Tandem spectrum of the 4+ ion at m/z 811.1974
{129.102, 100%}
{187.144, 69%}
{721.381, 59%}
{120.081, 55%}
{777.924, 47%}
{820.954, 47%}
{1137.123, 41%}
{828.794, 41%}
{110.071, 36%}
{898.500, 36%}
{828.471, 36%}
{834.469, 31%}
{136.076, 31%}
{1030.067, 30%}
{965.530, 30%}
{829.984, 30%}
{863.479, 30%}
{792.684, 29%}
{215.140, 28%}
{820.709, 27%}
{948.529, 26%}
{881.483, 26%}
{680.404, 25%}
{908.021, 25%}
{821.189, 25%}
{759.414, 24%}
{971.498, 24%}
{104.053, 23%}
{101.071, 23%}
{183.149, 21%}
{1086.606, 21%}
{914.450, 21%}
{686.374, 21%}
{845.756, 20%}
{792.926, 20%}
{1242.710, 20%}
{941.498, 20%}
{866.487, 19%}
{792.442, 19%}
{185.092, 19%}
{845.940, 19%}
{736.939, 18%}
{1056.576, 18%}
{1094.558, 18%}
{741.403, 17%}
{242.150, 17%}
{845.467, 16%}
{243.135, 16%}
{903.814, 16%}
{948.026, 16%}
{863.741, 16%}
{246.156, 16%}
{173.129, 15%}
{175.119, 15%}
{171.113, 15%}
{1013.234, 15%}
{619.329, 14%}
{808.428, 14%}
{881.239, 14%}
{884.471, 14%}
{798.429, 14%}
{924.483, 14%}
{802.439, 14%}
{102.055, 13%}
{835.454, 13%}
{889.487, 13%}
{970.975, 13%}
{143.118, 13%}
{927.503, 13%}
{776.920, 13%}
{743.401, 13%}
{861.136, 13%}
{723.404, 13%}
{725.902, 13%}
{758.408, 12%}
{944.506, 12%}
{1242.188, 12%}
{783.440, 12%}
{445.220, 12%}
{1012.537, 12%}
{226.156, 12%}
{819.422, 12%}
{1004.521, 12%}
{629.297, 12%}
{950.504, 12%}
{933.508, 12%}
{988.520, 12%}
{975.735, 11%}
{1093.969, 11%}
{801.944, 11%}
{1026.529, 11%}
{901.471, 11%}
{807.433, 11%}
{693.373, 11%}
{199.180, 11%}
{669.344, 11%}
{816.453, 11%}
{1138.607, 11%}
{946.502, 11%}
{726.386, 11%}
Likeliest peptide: QGLEFALPITIEDGVWIGGHAVIAPGVRIGR
Certainty: 0.90
Modifications: none | Calculated monoisotopic mass: 3240.7772 Da | Matched intensity: 24% | Backbone bonds with an ion: 10 of 30 | Taxon: Akkermansia muciniphila | Order taken from the database: Q1-L7, P8-I9, G14-V15, G18-G30
Assignments: 101.071: a1, 102.055: immonium E, 110.071: immonium H, 120.081: immonium F, 175.119: y1, 629.297: b6-NH3, 669.344: internal-PITIED, 680.404: y14 2+, 736.939: y15 2+, 741.403: b7-H2O, 758.408: y22 3+, 759.414: b7, 828.471: y24 3+, 829.984: y16 2+, 908.021: y18 2+, 965.530: y19 2+, 1030.067: y20 2+, 1086.606: y21 2+, 1094.558: b21-NH3 2+, 1137.123: y22 2+, 1242.188: y24 2+

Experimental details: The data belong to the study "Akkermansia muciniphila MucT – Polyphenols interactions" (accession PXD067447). The sample derives from Akkermansia muciniphila ATCC BAA-835. Proteolysis was carried out with trypsin. Mass spectrometer: Orbitrap Exploris 480. Fragmentation method: HCD.